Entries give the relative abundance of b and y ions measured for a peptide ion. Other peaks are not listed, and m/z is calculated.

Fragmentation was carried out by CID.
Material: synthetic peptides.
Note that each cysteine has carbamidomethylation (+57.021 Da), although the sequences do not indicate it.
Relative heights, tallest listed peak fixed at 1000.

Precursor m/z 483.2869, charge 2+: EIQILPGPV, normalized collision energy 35
[215.139, 100] y2|[243.134, 21] b2|[272.160, 90] y3|[369.213, 1000] y4|[371.193, 266] b3|
[595.381, 55] y6|[597.361, 930] b5|[694.413, 14] b6|[723.440, 14] y7|[751.435, 56] b7|
[848.488, 24] b8

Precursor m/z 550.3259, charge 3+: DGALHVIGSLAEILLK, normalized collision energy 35
[173.056, 39] b2|[187.144, 54] y3++|[244.093, 33] b3|[260.197, 203] y2|[297.156, 37] b6++|
[308.207, 28] y5++|[343.726, 111] y6++|[353.698, 92] b7++|[357.177, 47] b4|[373.281, 87] y3|
[382.208, 35] b8++|[400.268, 67] y7++|[425.725, 116] b9++|[443.784, 76] y8++|[472.295, 175] y9++|
[482.267, 413] b10++|[486.365, 267] y4|[494.236, 154] b5|[517.785, 256] b11++|[528.837, 194] y10++|
[578.371, 17] y11++|[582.306, 106] b12++|[593.304, 88] b6|[615.408, 399] y5|[638.848, 154] b13++|
[646.900, 39] y12++|[686.445, 1000] y6|[695.390, 300] b14++|[703.443, 230] y13++|[706.388, 129] b7|
[751.932, 218] b15++|[763.410, 55] b8|[767.472, 19] y15++|[799.529, 107] y7|[850.442, 212] b9|
[886.561, 231] y8|[943.582, 124] y9|[963.526, 37] b10|[1056.666, 11] y10|[1389.774, 18] b14

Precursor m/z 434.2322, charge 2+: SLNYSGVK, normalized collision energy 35
[147.113, 12] y1|[201.123, 247] b2|[246.181, 3] y2|[303.203, 16] y3|[315.166, 20] b3|
[334.174, 20] y6++|[390.235, 63] y4|[390.716, 63] y7++|[478.230, 16] b4|[553.298, 130] y5|
[565.262, 8] b5|[622.283, 2] b6|[667.341, 1000] y6|[721.352, 16] b7|[780.425, 6] y7

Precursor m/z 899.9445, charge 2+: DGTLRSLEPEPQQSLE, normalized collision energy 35
[261.145, 1] y2|[274.103, 1] b3|[348.177, 4] y3|[387.187, 5] b4|[436.727, 1] b8++|
[476.235, 20] y4|[485.254, 1] b9++|[543.289, 55] b5|[598.301, 2] b11++|[604.294, 5] y5|
[630.321, 16] b6|[662.331, 7] b12++|[701.346, 375] y6|[706.854, 5] y12++|[726.360, 64] b13++|
[743.405, 269] b7|[763.396, 33] y13++|[769.876, 108] b14++|[813.920, 10] y14++|[826.418, 387] b15++|
[830.389, 14] y7|[842.431, 67] y15++|[872.447, 1000] b8|[927.442, 830] y8|[969.500, 16] b9|
[1056.484, 211] y9|[1098.543, 410] b10|[1169.568, 13] y10|[1195.595, 6] b11|[1256.600, 58] y11|
[1323.654, 57] b12|[1412.702, 19] y12|[1451.713, 40] b13|[1525.786, 1] y13|[1538.745, 13] b14|
[1651.829, 1] b15